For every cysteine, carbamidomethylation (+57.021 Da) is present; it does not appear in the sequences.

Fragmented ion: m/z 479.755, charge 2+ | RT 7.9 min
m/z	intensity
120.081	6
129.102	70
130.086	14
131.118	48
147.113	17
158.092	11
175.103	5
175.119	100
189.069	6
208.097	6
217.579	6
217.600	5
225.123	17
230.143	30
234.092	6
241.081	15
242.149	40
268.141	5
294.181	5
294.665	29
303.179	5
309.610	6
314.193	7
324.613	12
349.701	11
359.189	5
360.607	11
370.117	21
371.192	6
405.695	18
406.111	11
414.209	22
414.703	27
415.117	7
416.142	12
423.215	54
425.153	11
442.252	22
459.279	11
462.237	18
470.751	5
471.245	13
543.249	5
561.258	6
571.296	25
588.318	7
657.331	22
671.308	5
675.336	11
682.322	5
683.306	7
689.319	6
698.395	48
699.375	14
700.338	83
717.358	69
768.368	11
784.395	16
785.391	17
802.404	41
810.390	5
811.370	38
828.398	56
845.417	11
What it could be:
1) IQEEQRR, probability 0.80
Neutral mass: 957.495 Da
Fragment annotation: 158.09 = y1-NH3, 175.12 = y1, 225.12 = b2-NH3, 242.15 = b2, 294.67 = y4^2+, 314.19 = y2-NH3, 359.19 = y5^2+, 371.19 = b3, 414.21 = y6-H2O^2+, 414.70 = y6-NH3^2+, 423.22 = y6^2+, 442.25 = y3-NH3, 459.28 = y3, 470.75 = precursor-H2O^2+, 471.25 = precursor-NH3^2+, 543.25 = internal-EEQR, 571.30 = y4-NH3, 588.32 = y4, 700.34 = y5-NH3, 717.36 = y5, 784.40 = b6, 828.40 = y6-NH3, 845.42 = y6

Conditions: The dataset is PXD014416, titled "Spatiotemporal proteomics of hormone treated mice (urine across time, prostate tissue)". The sample is from Mus musculus. The sample: material: prostate; treatment: untreated; time: 8 weeks. Digestion enzyme: trypsin. Spectra from Q Exactive, fragmentation method HCD.